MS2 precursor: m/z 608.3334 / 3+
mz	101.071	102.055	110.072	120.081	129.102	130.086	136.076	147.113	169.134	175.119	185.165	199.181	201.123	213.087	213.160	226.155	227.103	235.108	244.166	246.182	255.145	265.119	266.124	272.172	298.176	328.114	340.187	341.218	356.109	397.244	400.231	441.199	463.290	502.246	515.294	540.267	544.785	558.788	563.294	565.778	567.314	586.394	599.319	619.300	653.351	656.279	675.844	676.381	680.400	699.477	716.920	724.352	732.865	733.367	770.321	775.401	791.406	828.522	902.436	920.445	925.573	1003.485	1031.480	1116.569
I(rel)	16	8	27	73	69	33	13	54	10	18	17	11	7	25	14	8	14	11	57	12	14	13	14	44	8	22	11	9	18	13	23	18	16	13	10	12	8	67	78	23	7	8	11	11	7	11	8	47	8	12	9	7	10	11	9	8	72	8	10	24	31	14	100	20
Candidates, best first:
1. FDQHQNKPEILNLVK (99%)
Modifications: none
Precursor error: +2.5 ppm
Explained intensity: 36%
Backbone bonds with an ion: 11 of 14
Observed mass: 1821.978 Da
Matched peaks: 101.071 is Q immonium, 102.055 is E immonium, 110.072 is H immonium, 120.081 is F immonium, 129.102 is y1-H2O, 130.086 is y1-NH3, 147.113 is y1, 235.108 is a2, 246.182 is y2, 340.187 is internal-PEI, 341.218 is internal-ILN, 441.199 is b7-NH3^2+, 463.290 is y8^2+, 567.314 is internal-PEILN, 586.394 is y5, 619.300 is b10^2+, 656.279 is b5, 675.844 is b11^2+, 680.400 is internal-PEILNL, 699.477 is y6, 716.920 is y12^2+, 724.352 is b12-NH3^2+, 732.865 is b12^2+, 733.367 is b12^2+ M+1, 770.321 is b6, 828.522 is y7, 925.573 is y8

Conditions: Proteins were proteolysed with trypsin. The experiment used Q Exactive HF-X as its mass spectrometer.